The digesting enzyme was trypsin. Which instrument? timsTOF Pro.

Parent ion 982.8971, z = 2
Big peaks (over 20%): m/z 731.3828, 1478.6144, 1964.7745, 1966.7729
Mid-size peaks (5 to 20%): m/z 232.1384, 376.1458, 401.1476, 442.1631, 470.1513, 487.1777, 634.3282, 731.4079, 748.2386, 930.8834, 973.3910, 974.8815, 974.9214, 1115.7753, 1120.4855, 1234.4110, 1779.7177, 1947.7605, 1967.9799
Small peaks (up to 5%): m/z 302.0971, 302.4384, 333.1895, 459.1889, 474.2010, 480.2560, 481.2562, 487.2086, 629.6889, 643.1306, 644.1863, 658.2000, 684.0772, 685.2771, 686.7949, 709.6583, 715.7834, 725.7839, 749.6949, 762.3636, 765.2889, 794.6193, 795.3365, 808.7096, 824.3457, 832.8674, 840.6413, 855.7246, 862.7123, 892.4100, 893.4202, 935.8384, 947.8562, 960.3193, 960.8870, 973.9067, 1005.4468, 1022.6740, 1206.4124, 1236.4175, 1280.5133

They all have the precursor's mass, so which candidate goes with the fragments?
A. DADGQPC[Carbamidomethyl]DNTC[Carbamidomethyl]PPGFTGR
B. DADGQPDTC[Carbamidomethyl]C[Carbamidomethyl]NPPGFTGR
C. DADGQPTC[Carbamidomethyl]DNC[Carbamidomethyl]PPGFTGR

C fits best. For the b and y ions, the match counts are 9 for A, 11 for B and 13 for C.

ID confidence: 99%
Peak annotations: y2 (232.1384), b3 (302.0971), y3 (333.1895), b5-NH3 (470.1513), y4 (480.2560), b5 (487.1777), y6 (634.3282), b7 (685.2771), y7 (731.3828), internal PTC[Carbamidomethyl]DNC[Carbamidomethyl] (748.2386), y14-NH3 2+ (795.3365), y9 (1005.4468), y10 (1120.4855), a11 (1206.4124), b11 (1234.4110), y11 (1280.5133), y13 (1478.6144), prec (1964.7745)